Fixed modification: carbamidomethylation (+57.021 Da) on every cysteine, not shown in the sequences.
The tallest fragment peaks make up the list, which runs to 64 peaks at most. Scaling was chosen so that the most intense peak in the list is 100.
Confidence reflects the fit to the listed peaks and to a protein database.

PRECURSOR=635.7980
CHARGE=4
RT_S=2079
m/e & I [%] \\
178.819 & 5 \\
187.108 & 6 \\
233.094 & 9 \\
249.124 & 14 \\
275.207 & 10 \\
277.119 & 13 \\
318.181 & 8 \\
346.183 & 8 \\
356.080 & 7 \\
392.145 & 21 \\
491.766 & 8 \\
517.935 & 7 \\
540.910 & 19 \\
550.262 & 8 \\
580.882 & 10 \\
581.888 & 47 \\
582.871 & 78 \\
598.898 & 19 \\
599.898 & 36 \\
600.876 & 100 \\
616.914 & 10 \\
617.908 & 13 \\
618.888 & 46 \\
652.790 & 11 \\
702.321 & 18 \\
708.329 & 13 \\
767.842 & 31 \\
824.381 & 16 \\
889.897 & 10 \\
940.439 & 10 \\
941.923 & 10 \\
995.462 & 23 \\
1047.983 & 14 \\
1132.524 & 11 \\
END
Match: GIFEDVTMIMVGDHGMVGTCDKK - confident, 99%
Modifications: only the fixed ones
Molecular formula: C107H174N28O35S4
Precursor mass error: +2.0 ppm
Share of listed intensity explained: 29%
Bond coverage: 12 of 22
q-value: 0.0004
Peaks accounted for:
275.207  y(2)+
550.262  y(4)+
708.329  y(6)+
995.462  y(9)+
1132.524  y(10)+
652.790  y(12)++
702.321  y(13)++
767.842  y(14)++
824.381  y(15)++
889.897  y(16)++
940.439  y(17)++
318.181  b(3)+
187.108  y(3)-NH3++
392.145  int(FED)

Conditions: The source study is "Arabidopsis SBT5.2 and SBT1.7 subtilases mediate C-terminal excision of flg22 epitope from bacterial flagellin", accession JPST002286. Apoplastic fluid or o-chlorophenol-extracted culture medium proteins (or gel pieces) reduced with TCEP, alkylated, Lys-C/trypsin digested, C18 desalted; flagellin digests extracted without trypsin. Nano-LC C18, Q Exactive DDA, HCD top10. Experimental condition: organism: Arabidopsis thaliana; strain: Columbia; material: native 2D gel piece of submerged culture medium; genotype: wild type; medium: B5 liquid medium with 1% sucrose; extract: in-gel Lys-C/trypsin digest. The digest was prepared with trypsin. The mass spectrometer used was Q Exactive, with HCD as the fragmentation method.